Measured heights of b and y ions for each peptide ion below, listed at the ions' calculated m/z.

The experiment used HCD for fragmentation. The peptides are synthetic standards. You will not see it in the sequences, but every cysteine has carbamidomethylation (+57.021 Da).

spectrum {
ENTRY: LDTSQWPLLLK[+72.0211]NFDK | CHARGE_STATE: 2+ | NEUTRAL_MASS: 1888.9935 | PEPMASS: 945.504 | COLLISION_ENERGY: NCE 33
147.113, 3 "y1+"
229.118, 16 "b2+"
262.140, 5 "y2+"
330.166, 11 "b3+"
409.208, 6 "y3+"
417.198, 2 "b4+"
523.251, 20 "y4+"
545.257, 7 "b5+"
580.340, 2 "y9++"
673.379, 1 "y10++"
723.367, 26 "y5+"
731.336, 9 "b6+"
828.389, 1 "b7+"
836.451, 22 "y6+"
941.473, 1 "b8+"
949.535, 14 "y7+"
1054.557, 1 "b9+"
1062.619, 8 "y8+"
1159.672, 100 "y9+"
1167.641, 1 "b10+"
1345.751, 23 "y10+"
1473.810, 2 "y11+"
1560.842, 1 "y12+"
}

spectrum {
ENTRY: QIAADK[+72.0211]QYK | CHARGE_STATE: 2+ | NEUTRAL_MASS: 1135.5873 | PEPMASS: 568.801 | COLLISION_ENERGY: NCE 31
147.113, 100 "y1+"
242.150, 22 "b2+"
310.176, 14 "y2+"
313.187, 16 "b3+"
350.187, 1 "b6++"
377.193, 4 "y5++"
384.224, 2 "b4+"
412.711, 9 "y6++"
438.235, 16 "y3+"
448.230, 5 "y7++"
499.251, 10 "b5+"
638.351, 46 "y4+"
753.378, 57 "y5+"
824.415, 36 "y6+"
827.426, 1 "b7+"
895.452, 98 "y7+"
990.489, 1 "b8+"
1008.536, 6 "y8+"
}

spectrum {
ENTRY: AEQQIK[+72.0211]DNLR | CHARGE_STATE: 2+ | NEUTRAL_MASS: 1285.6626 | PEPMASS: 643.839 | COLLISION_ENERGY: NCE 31
175.119, 64 "y1+"
201.087, 47 "b2+"
288.203, 22 "y2+"
329.146, 20 "b3+"
359.198, 8 "y5++"
402.246, 34 "y3+"
415.740, 12 "y6++"
457.204, 19 "b4+"
479.769, 3 "y7++"
500.241, 3 "b8++"
517.273, 52 "y4+"
570.288, 8 "b5+"
608.320, 2 "y9++"
717.389, 100 "y5+"
770.404, 2 "b6+"
830.473, 38 "y6+"
958.532, 45 "y7+"
1086.590, 27 "y8+"
1112.558, 1 "b9+"
}

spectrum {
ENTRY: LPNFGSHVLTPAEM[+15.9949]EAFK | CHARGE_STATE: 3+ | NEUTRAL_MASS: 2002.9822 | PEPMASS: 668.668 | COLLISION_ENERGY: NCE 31
147.113, 49 "y1+"
183.113, 5 "y3++"
211.144, 31 "b2+"
294.181, 100 "y2+"
321.152, 7 "y5++"
325.187, 26 "b3+"
377.188, 61 "b7++"
426.722, 55 "b8++"
469.718, 31 "y8++"
483.264, 48 "b9++"
494.261, 20 "y4+"
616.309, 1 "b6+"
641.296, 6 "y5+"
738.364, 25 "y13++"
753.368, 36 "b7+"
766.874, 4 "y14++"
770.339, 19 "y6+"
840.409, 9 "y15++"
841.376, 16 "y7+"
852.436, 43 "b8+"
897.430, 28 "y16++"
938.429, 93 "y8+"
945.956, 14 "y17++"
965.520, 18 "b9+"
1039.476, 34 "y9+"
1152.561, 22 "y10+"
}

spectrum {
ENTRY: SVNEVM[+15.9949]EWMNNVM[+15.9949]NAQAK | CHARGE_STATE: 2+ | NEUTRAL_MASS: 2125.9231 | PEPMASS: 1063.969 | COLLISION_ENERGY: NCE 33
147.113, 43 "y1+"
187.108, 54 "b2+"
218.150, 40 "y2+"
301.151, 66 "b3+"
346.208, 29 "y3+"
417.246, 57 "y4+"
430.193, 100 "b4+"
529.262, 17 "b5+"
531.289, 67 "y5+"
678.324, 57 "y6+"
777.392, 20 "y7+"
891.435, 33 "y8+"
1005.478, 77 "y9+"
1136.519, 78 "y10+"
1322.598, 44 "y11+"
}

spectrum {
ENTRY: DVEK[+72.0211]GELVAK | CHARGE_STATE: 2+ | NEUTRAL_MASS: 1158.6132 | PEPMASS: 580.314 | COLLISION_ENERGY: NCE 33
147.113, 22 "y1+"
215.103, 47 "b2+"
218.150, 45 "y2+"
301.145, 7 "b5++"
317.218, 22 "y3+"
344.145, 7 "b3+"
408.745, 8 "y7++"
430.302, 20 "y4+"
473.266, 4 "y8++"
544.261, 3 "b4+"
559.345, 8 "y5+"
601.283, 1 "b5+"
616.366, 100 "y6+"
730.325, 2 "b6+"
816.483, 50 "y7+"
843.409, 3 "b7+"
945.525, 62 "y8+"
}

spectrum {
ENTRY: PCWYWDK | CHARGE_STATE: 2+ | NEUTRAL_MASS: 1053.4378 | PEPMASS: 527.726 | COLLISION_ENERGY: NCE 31
147.113, 100 "y1+"
258.091, 88 "b2+"
262.140, 62 "y2+"
444.170, 46 "b3+"
448.219, 80 "y3+"
479.200, 11 "y6++"
607.233, 13 "b4+"
611.282, 54 "y4+"
793.313, 3 "b5+"
797.362, 58 "y5+"
908.340, 9 "b6+"
957.392, 72 "y6+"
}

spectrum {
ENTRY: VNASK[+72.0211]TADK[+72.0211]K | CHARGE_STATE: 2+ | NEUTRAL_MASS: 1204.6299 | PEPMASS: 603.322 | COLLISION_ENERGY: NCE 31
147.113, 97 "y1+"
214.119, 100 "b2+"
285.156, 46 "b3+"
347.229, 92 "y2+"
372.188, 13 "b4+"
417.732, 1 "y6++"
462.256, 32 "y3+"
496.767, 21 "y8++"
533.293, 42 "y4+"
634.341, 75 "y5+"
834.457, 71 "y6+"
859.416, 25 "b8+"
921.489, 66 "y7+"
992.526, 71 "y8+"
1106.569, 9 "y9+"
}